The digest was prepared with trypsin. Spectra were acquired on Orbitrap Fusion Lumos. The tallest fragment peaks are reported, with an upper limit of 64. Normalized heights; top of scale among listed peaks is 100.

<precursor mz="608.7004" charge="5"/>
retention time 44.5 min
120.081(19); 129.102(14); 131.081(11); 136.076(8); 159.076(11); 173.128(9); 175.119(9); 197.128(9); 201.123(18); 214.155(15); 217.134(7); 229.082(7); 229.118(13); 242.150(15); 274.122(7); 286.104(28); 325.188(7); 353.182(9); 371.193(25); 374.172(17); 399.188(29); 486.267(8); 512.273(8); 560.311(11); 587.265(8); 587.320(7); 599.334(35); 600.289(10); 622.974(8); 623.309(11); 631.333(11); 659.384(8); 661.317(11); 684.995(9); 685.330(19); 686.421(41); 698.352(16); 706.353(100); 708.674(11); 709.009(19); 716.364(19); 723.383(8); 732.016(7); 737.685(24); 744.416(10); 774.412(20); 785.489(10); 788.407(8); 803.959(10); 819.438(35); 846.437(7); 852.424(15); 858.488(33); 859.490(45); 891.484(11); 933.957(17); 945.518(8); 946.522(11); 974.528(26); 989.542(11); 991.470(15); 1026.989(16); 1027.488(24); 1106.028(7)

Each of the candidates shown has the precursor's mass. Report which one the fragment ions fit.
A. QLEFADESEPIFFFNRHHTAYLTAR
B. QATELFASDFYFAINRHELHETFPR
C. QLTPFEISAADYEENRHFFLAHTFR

Option C, QLTPFEISAADYEENRHFFLAHTFR. The b and y ions that match come to 3 for A, 1 for B and 18 for C.

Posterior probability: 99%
Identified fragments:
120.081	immonium F
136.076	immonium Y
175.119	y1+
214.155	a2+
242.150	b2+
325.188	b3-H2O+
374.172	int PFE
587.320	b5+
622.974	y14+++
623.309	y14+++ isotope
631.333	y5+
661.317	y15+++
684.995	y16+++
685.330	y16+++ isotope
698.352	b6-H2O+
708.674	y17+++
709.009	y17+++ isotope
716.364	b6+
723.383	y11++
737.685	y18+++
744.416	y6+
852.424	y13++
891.484	y7+
933.957	y14++
991.470	y15++
1026.989	y16++
1027.488	y16++ isotope
1106.028	y18++